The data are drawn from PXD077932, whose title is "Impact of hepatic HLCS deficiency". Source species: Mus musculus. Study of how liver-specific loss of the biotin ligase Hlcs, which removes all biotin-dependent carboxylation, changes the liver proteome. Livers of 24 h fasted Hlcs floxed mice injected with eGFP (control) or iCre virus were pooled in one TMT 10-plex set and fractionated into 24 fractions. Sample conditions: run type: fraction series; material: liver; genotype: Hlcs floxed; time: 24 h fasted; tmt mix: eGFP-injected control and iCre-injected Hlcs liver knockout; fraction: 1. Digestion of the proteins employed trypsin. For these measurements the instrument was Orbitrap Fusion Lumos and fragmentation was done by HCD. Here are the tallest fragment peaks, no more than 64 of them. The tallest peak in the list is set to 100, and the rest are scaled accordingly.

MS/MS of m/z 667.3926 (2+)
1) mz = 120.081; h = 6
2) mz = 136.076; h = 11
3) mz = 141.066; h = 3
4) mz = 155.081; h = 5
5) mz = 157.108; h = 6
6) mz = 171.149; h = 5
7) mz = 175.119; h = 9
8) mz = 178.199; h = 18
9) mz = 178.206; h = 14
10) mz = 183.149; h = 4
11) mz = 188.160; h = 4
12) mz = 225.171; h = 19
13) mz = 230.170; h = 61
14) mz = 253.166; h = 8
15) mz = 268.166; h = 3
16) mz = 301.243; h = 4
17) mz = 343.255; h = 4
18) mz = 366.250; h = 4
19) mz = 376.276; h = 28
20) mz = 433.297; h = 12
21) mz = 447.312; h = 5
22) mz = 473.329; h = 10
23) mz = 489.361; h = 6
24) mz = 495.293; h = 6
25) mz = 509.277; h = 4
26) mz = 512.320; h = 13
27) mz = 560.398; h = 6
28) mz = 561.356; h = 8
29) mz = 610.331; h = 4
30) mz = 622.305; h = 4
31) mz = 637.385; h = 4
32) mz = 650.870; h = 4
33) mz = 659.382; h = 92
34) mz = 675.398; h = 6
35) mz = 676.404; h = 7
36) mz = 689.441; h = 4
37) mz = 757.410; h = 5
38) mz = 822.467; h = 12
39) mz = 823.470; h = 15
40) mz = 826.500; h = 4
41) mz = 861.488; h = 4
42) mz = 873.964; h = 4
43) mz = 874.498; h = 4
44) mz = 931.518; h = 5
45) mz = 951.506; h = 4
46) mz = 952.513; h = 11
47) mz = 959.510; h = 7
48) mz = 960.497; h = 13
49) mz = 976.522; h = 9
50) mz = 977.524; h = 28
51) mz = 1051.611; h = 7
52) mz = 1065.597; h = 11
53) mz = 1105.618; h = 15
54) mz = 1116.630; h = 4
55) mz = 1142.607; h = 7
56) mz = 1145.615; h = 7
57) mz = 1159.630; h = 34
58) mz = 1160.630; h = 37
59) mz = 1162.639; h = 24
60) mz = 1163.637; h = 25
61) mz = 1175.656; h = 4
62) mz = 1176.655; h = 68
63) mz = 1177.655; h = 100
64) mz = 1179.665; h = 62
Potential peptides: {"RLLEFNQGK(tmt)": "99%"}
Calculated monoisotopic mass: 1332.7717 Da
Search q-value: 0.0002
From protein: Glycine--tRNA ligase (Gars1, Q9CZD3)
Neutral mass: 1332.771 Da
Residues whose order the peaks leave open: R1-L3
Fragment ions:
1) mz = 120.081; h = 6; ion = imm. F
2) mz = 136.076; h = 11; ion = ?
3) mz = 141.066; h = 3; ion = ?
4) mz = 155.081; h = 5; ion = ?
5) mz = 157.108; h = 6; ion = ?
6) mz = 171.149; h = 5; ion = ?
7) mz = 175.119; h = 9; ion = ?
8) mz = 178.199; h = 18; ion = ?
9) mz = 178.206; h = 14; ion = ?
10) mz = 183.149; h = 4; ion = ?
11) mz = 188.160; h = 4; ion = ?
12) mz = 225.171; h = 19; ion = ?
13) mz = 230.170; h = 61; ion = whole tag
14) mz = 253.166; h = 8; ion = b2-NH3+
15) mz = 268.166; h = 3; ion = ?
16) mz = 301.243; h = 4; ion = ?
17) mz = 343.255; h = 4; ion = ?
18) mz = 366.250; h = 4; ion = b3-NH3+
19) mz = 376.276; h = 28; ion = y1+
20) mz = 433.297; h = 12; ion = y2+
21) mz = 447.312; h = 5; ion = ?
22) mz = 473.329; h = 10; ion = ?
23) mz = 489.361; h = 6; ion = ?
24) mz = 495.293; h = 6; ion = b4-NH3+
25) mz = 509.277; h = 4; ion = ?
26) mz = 512.320; h = 13; ion = b4+
27) mz = 560.398; h = 6; ion = ?
28) mz = 561.356; h = 8; ion = y3+
29) mz = 610.331; h = 4; ion = ?
30) mz = 622.305; h = 4; ion = ?
31) mz = 637.385; h = 4; ion = ?
32) mz = 650.870; h = 4; ion = ?
33) mz = 659.382; h = 92; ion = b5+
34) mz = 675.398; h = 6; ion = y4+
35) mz = 676.404; h = 7; ion = ?
36) mz = 689.441; h = 4; ion = ?
37) mz = 757.410; h = 5; ion = ?
38) mz = 822.467; h = 12; ion = y5+
39) mz = 823.470; h = 15; ion = ?
40) mz = 826.500; h = 4; ion = ?
41) mz = 861.488; h = 4; ion = ?
42) mz = 873.964; h = 4; ion = ?
43) mz = 874.498; h = 4; ion = ?
44) mz = 931.518; h = 5; ion = ?
45) mz = 951.506; h = 4; ion = y6+
46) mz = 952.513; h = 11; ion = ?
47) mz = 959.510; h = 7; ion = ?
48) mz = 960.497; h = 13; ion = ?
49) mz = 976.522; h = 9; ion = ?
50) mz = 977.524; h = 28; ion = ?
51) mz = 1051.611; h = 7; ion = ?
52) mz = 1065.597; h = 11; ion = ?
53) mz = 1105.618; h = 15; ion = ?
54) mz = 1116.630; h = 4; ion = ?
55) mz = 1142.607; h = 7; ion = ?
56) mz = 1145.615; h = 7; ion = ?
57) mz = 1159.630; h = 34; ion = ?
58) mz = 1160.630; h = 37; ion = ?
59) mz = 1162.639; h = 24; ion = ?
60) mz = 1163.637; h = 25; ion = ?
61) mz = 1175.656; h = 4; ion = ?
62) mz = 1176.655; h = 68; ion = ?
63) mz = 1177.655; h = 100; ion = ?
64) mz = 1179.665; h = 62; ion = ?